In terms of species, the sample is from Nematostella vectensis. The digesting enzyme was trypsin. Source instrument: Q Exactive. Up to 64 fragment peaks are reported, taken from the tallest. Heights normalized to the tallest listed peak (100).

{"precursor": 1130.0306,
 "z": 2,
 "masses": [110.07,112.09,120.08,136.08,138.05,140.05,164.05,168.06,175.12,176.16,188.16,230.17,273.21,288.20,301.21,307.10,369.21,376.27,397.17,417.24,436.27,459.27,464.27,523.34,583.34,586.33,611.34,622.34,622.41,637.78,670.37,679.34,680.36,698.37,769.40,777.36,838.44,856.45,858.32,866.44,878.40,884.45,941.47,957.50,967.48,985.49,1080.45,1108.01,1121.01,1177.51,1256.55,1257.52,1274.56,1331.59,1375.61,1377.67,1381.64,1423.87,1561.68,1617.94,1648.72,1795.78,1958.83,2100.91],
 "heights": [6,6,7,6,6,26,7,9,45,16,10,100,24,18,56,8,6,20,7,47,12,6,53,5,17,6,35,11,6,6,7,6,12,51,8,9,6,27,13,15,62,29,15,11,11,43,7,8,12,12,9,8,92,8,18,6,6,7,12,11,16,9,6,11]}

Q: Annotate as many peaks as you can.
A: y1 = 175.12, y3 = 417.24, y7 = 777.36, y8 = 878.40, y10 = 1080.45, y11 = 1177.51, y12 = 1274.56, y12²⁺ = 637.78, y13 = 1375.61, y14 = 1561.68, y15 = 1648.72, y16 = 1795.78, b1 = 301.21, b2 = 464.27, b3 = 611.34, b4 = 698.37, b5 = 884.45, b6 = 985.49, y12-H2O = 1256.55, b4-H2O = 680.36, b5-H2O = 866.44, b6-H2O = 967.48, a1 = 273.21, a2 = 436.27, a3 = 583.34, a4 = 670.37, a5 = 856.45, a6 = 957.50, internal PPSD = 397.17, immonium R-NH3 = 112.09, immonium F = 120.08, immonium Y = 136.08, whole tag = 230.17

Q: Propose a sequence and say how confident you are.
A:
#1 (tmt)-AYFSWTPPSDTGGMDIER 0.99

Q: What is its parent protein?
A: Uncharacterized protein (NEMVEDRAFT_v1g241555, A7RYG2), residues 586 to 603.